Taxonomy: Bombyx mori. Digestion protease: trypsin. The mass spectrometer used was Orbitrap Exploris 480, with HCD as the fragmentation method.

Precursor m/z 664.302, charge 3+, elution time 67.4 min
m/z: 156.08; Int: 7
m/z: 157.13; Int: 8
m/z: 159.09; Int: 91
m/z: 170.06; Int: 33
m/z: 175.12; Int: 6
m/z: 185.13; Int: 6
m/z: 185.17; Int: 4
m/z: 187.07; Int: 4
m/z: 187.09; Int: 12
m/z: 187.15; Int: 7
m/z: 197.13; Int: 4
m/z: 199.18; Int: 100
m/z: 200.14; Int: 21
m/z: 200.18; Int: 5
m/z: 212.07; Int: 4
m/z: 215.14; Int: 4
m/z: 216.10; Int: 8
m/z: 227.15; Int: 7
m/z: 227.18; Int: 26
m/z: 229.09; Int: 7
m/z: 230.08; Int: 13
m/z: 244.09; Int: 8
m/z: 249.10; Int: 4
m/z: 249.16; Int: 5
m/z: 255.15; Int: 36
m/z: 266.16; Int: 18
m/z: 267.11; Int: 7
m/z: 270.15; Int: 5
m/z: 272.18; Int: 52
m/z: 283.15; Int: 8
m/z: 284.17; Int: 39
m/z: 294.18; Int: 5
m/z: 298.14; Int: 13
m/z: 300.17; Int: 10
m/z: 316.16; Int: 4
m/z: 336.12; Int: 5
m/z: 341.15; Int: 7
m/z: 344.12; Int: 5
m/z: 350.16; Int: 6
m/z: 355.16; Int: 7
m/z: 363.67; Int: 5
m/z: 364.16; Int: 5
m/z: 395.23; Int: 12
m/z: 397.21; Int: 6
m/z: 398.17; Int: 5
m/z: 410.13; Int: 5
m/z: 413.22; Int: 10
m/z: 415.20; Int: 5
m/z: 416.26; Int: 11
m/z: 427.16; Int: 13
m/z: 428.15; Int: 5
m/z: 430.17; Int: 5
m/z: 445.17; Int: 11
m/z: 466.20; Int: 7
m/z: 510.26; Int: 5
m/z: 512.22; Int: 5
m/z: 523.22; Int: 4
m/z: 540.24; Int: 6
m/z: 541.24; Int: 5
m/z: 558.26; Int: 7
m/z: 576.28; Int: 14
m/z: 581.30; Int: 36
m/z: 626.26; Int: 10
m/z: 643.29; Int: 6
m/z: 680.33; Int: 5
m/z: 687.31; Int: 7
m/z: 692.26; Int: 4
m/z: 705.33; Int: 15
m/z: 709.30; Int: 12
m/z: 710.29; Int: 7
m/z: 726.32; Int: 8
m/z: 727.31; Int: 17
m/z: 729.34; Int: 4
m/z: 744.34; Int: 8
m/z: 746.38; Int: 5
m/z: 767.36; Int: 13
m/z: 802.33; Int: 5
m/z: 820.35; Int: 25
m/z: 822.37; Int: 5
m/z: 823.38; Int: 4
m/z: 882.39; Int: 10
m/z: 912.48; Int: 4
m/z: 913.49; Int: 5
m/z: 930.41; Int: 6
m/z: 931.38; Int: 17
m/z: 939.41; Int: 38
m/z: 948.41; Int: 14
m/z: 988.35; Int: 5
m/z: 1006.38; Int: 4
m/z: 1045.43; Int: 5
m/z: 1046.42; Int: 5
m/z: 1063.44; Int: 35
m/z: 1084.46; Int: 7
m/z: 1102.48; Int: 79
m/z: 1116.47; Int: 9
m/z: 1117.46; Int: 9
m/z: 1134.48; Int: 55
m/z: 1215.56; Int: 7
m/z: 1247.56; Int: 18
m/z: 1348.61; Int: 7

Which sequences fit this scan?
WLDNNTLADQDEYEHK (confidence 99%)

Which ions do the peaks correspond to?
  159.09 immonium W
  266.16 y2-H2O
  272.18 a2
  284.17 y2
  300.17 b2
  413.22 y3
  415.20 b3
  445.17 internal DNNT
  466.20 y7-NH3++
  512.22 b4-NH3
  523.22 y8-H2O++
  576.28 y4
  626.26 b5-NH3
  643.29 b5
  687.31 y5-H2O
  705.33 y5
  726.32 b6-H2O
  727.31 b6-NH3
  744.34 b6
  820.35 y6
  930.41 y7-H2O
  948.41 y7
  1045.43 y8-H2O
  1063.44 y8
  1116.47 y9-H2O
  1117.46 y9-H2O isotope
  1134.48 y9
  1247.56 y10
  1348.61 y11

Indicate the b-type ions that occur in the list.
b2, b3, b5 and b6.